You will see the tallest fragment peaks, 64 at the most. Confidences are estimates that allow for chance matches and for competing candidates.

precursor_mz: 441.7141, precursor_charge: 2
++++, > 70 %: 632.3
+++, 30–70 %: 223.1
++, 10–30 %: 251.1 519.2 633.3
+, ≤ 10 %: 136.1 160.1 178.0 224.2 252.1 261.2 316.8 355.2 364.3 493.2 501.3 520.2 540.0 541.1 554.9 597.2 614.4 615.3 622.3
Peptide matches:
#1 SYLEENK [99%]
Calculated mass: 881.4131 Da; Mass error: +0.7 ppm; Intensity explained: 92%; Backbone bonds with an ion: 4 of 6; From protein: Hydroxymethylbilane synthase (hemC, Q6MHU0); Location: 474-480; Protein's organism: Bdellovibrio bacteriovorus; Order not shown by the fragments: S1-Y2, N6-K7
Fragment matches: {"imm Y": 136.1, "a2": 223.1, "b2": 251.1, "y2": 261.2, "y5^2": 316.8, "b3": 364.3, "b4": 493.2, "y4": 519.2, "y4 M+1": 520.2, "y5-18": 614.4, "b5": 622.3, "y5": 632.3, "y5 M+1": 633.3}

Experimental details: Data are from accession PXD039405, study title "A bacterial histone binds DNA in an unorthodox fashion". Experimental condition: organism: Bdellovibrio bacteriovorus; material: cells; extract: sucrose gradient top fraction (soluble cytosolic proteins); method: LTQ Orbitrap Velos, CID, 120 min stepped gradient. Peptides were produced with trypsin as the protease. Fragmentation was carried out by CID. Expect fragment mass errors of up to 0.5 m/z.